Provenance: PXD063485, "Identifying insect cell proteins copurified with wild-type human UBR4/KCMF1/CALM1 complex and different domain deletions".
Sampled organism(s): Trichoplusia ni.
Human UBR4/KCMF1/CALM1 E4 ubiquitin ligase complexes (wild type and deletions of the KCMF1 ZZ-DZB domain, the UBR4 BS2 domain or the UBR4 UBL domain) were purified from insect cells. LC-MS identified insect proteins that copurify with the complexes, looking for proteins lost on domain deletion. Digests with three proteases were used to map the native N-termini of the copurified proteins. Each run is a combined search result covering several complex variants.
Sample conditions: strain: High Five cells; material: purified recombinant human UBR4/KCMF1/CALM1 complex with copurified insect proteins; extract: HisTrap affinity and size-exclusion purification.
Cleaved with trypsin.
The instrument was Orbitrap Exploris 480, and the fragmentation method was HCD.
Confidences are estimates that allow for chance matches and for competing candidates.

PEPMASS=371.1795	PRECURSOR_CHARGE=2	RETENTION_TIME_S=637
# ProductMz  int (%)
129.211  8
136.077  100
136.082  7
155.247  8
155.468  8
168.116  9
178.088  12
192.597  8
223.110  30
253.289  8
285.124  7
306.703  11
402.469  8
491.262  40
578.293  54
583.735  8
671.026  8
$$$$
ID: YSSATGR
Confidence: fairly confident
Modifications: none
Formula: C30H48N10O12
Calculated mass: 740.3453 Da
Precursor error: -1.2 ppm
Matched intensity: 67%
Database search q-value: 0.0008
Precursor neutral mass: 740.344 Da
Annotation: 491.262 = y5 | 578.293 = y6 | 223.110 = a2 | 136.077 = Y immonium